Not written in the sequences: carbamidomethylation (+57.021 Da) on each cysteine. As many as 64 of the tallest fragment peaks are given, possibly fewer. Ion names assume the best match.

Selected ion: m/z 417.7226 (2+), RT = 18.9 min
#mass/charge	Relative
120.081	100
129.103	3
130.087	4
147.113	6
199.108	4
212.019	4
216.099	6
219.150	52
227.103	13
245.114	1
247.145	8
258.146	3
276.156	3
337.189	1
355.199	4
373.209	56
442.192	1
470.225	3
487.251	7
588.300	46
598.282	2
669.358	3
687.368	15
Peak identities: 120.08 (F immonium), 129.10 (y1-H2O+), 130.09 (y1-NH3+), 147.11 (y1+), 199.11 (int PE-CO), 216.10 (int TN), 219.15 (a2+), 227.10 (int PE), 247.15 (b2+), 258.15 (y2-H2O+), 276.16 (y2+), 355.20 (y3-H2O+), 373.21 (y3+), 442.19 (int TNPE), 470.23 (y4-NH3+), 487.25 (y4+), 588.30 (y5+), 669.36 (y6-H2O+), 687.37 (y6+)
Interpretation: FVTNPEK
Conf.: 0.99
Calculated mass: 833.4283 Da; Precursor error: +2.8 ppm; Intensity explained: 97%; Bonds covered: 6 of 6; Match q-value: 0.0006; Neutral mass: 833.431 Da; Termini: one end was not made by the enzyme

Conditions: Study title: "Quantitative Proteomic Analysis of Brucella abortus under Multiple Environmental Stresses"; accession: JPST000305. The sample under study is from Brucella abortus. Brucella abortus was exposed for 3 h to seven single stresses (serum, nutrient starvation, acid/heat/salt/osmotic, peroxide/nitric oxide, oxygen deficiency, iron limitation, polymyxin B) and a combined multi-stress, then compared with a control grown in tryptic soy broth. Label-free proteomics quantified the proteome changes, with two biological and two technical replicates per condition. The proteins were cleaved with trypsin. Source instrument: Q Exactive.